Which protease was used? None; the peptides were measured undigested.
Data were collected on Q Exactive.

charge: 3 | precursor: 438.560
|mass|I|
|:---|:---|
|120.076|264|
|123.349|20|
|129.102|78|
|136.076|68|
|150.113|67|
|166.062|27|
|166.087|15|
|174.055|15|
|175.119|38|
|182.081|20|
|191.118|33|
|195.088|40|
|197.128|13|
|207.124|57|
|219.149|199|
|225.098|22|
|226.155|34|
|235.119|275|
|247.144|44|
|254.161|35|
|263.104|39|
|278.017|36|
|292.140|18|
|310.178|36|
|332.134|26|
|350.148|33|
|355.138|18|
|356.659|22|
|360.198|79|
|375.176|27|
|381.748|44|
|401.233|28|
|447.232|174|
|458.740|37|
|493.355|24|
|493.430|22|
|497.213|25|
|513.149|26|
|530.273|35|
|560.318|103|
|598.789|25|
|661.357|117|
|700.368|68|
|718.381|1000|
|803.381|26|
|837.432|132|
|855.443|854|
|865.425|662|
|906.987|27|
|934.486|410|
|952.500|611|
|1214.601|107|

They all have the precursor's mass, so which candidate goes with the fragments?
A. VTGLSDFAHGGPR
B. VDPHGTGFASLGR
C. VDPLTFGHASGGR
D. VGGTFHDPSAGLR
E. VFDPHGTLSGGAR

E: VFDPHGTLSGGAR. Matched ions (b and y): 2 for A, 2 for B, 3 for C, 2 for D and 10 for E.

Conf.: firm, 99%
Matched peaks: 718.381 y8; 855.443 y9; 952.500 y10; 934.486 y10-H2O; 235.119 int PH; 219.149 a2; 447.232 y5; 837.432 y9-H2O; 661.357 y7; 1214.601 y12; 560.318 y6; 360.198 y4; 700.368 y8-H2O; 207.124 int PH-CO; 247.144 b2; 195.088 int HG; 263.104 int FD; 175.119 y1; 350.148 int DPH; 598.789 y12-H2O 2+; 497.213 int FDPH; 292.140 int PHG